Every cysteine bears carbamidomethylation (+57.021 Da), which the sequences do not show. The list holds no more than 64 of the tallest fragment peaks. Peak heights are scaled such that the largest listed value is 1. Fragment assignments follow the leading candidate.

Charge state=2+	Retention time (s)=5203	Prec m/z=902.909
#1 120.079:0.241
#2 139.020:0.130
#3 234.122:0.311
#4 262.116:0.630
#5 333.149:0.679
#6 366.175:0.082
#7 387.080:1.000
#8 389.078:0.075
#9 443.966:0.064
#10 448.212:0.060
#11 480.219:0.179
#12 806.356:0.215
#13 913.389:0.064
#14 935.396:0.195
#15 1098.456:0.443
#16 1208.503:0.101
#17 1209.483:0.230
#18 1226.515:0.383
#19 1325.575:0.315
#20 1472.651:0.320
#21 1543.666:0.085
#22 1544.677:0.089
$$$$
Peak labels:
mz,ion
120.08,immonium F
234.12,a2
262.12,b2
333.15,b3
366.18,FAF internal
448.21,y4
480.22,b4
806.36,y7
935.40,y8
1098.46,y9
1208.50,y10-18
1209.48,y10-17
1226.52,y10
1325.58,y11
1472.65,y12
1543.67,b13
1544.68,b13 iso1
Assignment: NFAFVQYETQEDASR (99%)
Modifications: none | Molecular formula: C79H113N21O28 | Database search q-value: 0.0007 | Order not fixed by the main ion series: N1-F2, T9-E11, D12-A13, S14-R15

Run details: Conditions of this sample: organism: Nicotiana benthamiana. Protease used: trypsin. Acquisition details: instrument Orbitrap Exploris 480, fragmentation HCD.